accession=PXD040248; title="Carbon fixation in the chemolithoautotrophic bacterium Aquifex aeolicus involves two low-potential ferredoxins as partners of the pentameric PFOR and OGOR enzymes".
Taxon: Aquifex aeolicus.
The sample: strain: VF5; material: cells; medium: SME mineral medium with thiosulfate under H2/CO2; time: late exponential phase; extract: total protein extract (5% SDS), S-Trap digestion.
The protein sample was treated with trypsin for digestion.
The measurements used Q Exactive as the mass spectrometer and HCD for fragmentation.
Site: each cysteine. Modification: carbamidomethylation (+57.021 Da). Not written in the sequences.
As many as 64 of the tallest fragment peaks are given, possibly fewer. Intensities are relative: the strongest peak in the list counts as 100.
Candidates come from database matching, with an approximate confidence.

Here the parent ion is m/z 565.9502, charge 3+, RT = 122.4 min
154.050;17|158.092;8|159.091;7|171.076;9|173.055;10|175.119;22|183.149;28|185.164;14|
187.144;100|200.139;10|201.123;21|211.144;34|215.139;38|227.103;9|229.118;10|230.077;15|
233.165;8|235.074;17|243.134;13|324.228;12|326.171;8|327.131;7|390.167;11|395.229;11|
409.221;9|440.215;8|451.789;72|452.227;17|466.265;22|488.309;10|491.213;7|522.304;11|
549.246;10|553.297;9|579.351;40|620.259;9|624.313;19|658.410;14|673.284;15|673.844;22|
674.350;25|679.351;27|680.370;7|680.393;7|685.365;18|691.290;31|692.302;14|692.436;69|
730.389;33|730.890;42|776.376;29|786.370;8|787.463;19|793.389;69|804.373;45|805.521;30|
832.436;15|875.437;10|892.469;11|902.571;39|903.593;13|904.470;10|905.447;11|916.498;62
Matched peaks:
y1 +R	175.119
y3 +NY	452.227
y5 +IN	679.351
y6 +N	793.389
y7 +V	892.469
b6	691.290
b7 +I	804.373
y1-NH3	158.092
y4-NH3	549.246
y6-NH3	776.376
y7-NH3	875.437
b6-H2O	673.284
b7-H2O	786.370
PEY internal	390.167
PEYT internal	491.213
PEYTE internal	620.259
Rank 1: APEYTEIVNINNYR
Confidence: 0.90
Competing matches: none
Mods: none; Precursor error: +1.4 ppm; Protein's organism: Aquifex aeolicus; Observed mass: 1694.829 Da; Order not shown by the fragments: A1-E6, I10-N11, N12-Y13